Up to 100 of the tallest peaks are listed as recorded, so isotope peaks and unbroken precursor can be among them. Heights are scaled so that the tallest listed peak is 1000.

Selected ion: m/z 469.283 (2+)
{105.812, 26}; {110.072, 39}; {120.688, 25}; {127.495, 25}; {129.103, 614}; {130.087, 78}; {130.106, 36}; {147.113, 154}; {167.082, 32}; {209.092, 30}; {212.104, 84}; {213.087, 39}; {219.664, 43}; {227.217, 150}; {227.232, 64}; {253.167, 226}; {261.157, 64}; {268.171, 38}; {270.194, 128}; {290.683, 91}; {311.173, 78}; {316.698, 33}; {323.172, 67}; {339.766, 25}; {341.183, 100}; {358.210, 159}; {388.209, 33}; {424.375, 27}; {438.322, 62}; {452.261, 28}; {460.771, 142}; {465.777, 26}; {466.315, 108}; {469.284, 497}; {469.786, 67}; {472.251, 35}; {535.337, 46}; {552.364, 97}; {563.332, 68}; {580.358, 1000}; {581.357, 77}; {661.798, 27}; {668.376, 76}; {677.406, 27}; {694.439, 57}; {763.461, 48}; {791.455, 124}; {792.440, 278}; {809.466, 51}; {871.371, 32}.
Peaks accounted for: y1 = 147.113, y2 = 261.157, y3 = 358.210, y4 = 472.251, y6 = 668.376, b2 = 270.194, b4 = 466.315, b5 = 580.358, b5^2+ = 290.683, b6 = 677.406, b7 = 791.455, y1-18 = 129.103, y1-17 = 130.087, y3-17 = 341.183, b2-17 = 253.167, b5-17 = 563.332, a4 = 438.322, a5 = 552.364, a7 = 763.461, prec-17^2+ = 460.771, prec^2+ = 469.284, int. NP = 212.104, int. PVN = 311.173, y1-18 M+1 = 130.106, prec^2+ M+1 = 469.786, b5 M+1 = 581.357
Top candidate: LRPVNPNK
Certainty: firm
Molecular formula: C41H72N14O11
Monoisotopic mass: 936.5505 Da
Bond coverage: 5 of 7
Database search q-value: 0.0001
Organism: Danio rerio
Measured neutral mass: 936.551 Da

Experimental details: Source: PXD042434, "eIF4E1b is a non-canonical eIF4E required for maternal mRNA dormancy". Material from Danio rerio was analysed. The peptides result from digestion with trypsin. Spectra were acquired by HCD fragmentation.